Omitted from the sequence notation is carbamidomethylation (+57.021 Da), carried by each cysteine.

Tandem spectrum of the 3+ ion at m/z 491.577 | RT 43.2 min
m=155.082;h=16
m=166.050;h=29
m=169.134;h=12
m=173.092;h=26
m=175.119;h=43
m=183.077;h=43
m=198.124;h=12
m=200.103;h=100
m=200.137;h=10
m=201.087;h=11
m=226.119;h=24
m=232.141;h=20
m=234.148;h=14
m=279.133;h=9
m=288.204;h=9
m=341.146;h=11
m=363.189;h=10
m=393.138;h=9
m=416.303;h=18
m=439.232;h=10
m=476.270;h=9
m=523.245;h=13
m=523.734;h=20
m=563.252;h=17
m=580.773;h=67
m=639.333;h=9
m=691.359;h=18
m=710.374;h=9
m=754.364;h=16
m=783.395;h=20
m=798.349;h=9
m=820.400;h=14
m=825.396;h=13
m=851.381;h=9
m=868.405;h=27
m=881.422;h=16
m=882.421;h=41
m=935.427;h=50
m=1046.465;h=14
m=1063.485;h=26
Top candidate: AQLPQDECDKLR, 99%
Bond coverage: 9 of 11; From protein: Heat shock protein 70-5 (101742213, I6XKQ0); Species: Bombyx mori; Measured neutral mass: 1471.709 Da
Peak labels: 175.12 is y1 | 183.08 is b2-NH3 | 198.12 is internal PQ-CO | 200.10 is b2 | 200.14 is y3-NH3++ | 226.12 is internal PQ | 288.20 is y2 | 341.15 is internal PQD | 416.30 is y3 | 523.25 is y8-H2O++ | 523.73 is y8-NH3++ | 580.77 is y9++ | 691.36 is y5 | 820.40 is y6 | 935.43 is y7 | 1046.47 is y8-NH3 | 1063.49 is y8

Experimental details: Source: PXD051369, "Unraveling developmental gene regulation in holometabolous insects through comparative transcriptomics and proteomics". Organism of origin: Bombyx mori. The sample: material: whole animal; time: egg, freshly laid (white); stage: egg. The digestion used trypsin. Which instrument and fragmentation? Orbitrap Exploris 480 and HCD.